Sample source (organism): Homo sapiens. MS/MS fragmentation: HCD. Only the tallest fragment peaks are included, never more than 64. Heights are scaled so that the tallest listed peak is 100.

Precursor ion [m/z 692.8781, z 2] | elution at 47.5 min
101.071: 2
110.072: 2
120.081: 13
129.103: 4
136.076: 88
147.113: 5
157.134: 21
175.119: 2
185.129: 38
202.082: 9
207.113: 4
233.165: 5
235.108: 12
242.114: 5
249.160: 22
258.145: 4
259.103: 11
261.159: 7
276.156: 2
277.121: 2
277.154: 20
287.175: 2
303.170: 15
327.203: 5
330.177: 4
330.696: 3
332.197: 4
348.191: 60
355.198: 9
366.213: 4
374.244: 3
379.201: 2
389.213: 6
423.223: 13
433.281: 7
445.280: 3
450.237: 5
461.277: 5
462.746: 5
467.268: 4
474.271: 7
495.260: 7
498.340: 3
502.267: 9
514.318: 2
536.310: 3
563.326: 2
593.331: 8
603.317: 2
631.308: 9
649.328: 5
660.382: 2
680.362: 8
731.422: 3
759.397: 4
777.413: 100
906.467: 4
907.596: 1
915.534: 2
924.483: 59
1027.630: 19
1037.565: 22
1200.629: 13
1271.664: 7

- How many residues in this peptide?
  It contains 12 residues.

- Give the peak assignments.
    147.113 y1 +K
  276.156 y2 +E
  423.223 y3 +F
  536.310 y4 +L
  593.331 y5 +G
  680.362 y6 +S
  777.413 y7 +P
  389.213 y7++
  924.483 y8 +F
  462.746 y8++
  1037.565 y9 +L
  1200.629 y10 +Y
  1271.664 y11 +A
  185.129 b2 +IA
  348.191 b3 +Y
  461.277 b4 +L
  129.103 y1-H2O
  258.145 y2-H2O
  759.397 y7-H2O
  906.467 y8-H2O
  330.177 b3-H2O
  157.134 a2
  433.281 a4
  207.113 AY-CO internal
  233.165 LF-CO internal
  235.108 AY internal
  242.114 PSG internal
  249.160 YL-CO internal
  261.159 LF internal
  277.154 YL internal
  355.198 PSGL internal
  495.260 AYLF internal
  502.267 PSGLF internal
  631.308 PSGLFE internal
  120.081 F immonium
  136.076 Y immonium

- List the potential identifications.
  IAYLFPSGLFEK
Match probability: 0.99

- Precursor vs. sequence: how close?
  theoretical_mz=692.8792; error=-1.6 ppm.